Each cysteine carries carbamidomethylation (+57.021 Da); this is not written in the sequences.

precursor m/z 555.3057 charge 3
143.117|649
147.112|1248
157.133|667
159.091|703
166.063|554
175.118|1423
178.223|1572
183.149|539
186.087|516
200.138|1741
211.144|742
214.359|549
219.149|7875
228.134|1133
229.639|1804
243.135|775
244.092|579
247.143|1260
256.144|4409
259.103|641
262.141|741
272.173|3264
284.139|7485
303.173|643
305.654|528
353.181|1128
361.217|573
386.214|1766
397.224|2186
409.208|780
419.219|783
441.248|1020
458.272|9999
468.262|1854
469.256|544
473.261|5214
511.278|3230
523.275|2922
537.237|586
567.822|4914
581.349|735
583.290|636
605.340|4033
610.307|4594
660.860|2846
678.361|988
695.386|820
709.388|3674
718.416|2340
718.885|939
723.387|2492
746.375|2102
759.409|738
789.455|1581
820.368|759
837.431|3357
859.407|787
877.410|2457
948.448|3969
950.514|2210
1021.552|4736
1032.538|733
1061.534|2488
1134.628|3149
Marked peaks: 175.118 (y(1)), 272.173 (y(2)), 386.214 (y(3)), 523.275 (y(4)), 262.141 (y(4)^2+), 610.307 (y(5)), 305.654 (y(5)^2+), 723.387 (y(6)), 837.431 (y(7)), 419.219 (y(7)^2+), 950.514 (y(8)), 1021.552 (y(9)), 511.278 (y(9)^2+), 1134.628 (y(10)), 567.822 (y(10)^2+), 660.860 (y(11)^2+), 709.388 (y(12)^2+), 473.261 (y(12)^3+), 247.143 (b(2)), 219.149 (a(2)), 200.138 (int. LN-CO), 228.134 (int. LN), 256.144 (int. PW-CO), 284.139 (int. PW), 397.224 (int. PWI), 468.262 (int. PWIA), 695.386 (int. PWIALN), 159.091 (imm(W))
Candidate: FVPWIALNLSHNPR
Reliability: almost certain, 99%
Mass error: -2.5 ppm | Explained intensity: 61% | Bonds covered: 12 of 13 | Observed mass: 1662.895 Da | Stretches of unproven order: F1-V2
Looks chimeric with: KPLEDYMALFPSVR (3+), giving 361.217 (y(3)), 458.272 (y(4)), 605.340 (y(5)), 746.375 (b(6)), 789.455 (y(7)), 877.410 (b(7)), 948.448 (b(8)), 1061.534 (b(9))

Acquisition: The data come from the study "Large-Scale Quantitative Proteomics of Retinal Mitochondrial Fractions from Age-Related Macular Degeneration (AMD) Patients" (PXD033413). Organism: Homo sapiens. Conditions of this sample: material: retinal pigment epithelium, organelle-enriched fraction; clinical group: no AMD (Minnesota Grading System stage 1). Proteins were cut into peptides with trypsin. Source instrument: Orbitrap Fusion Lumos.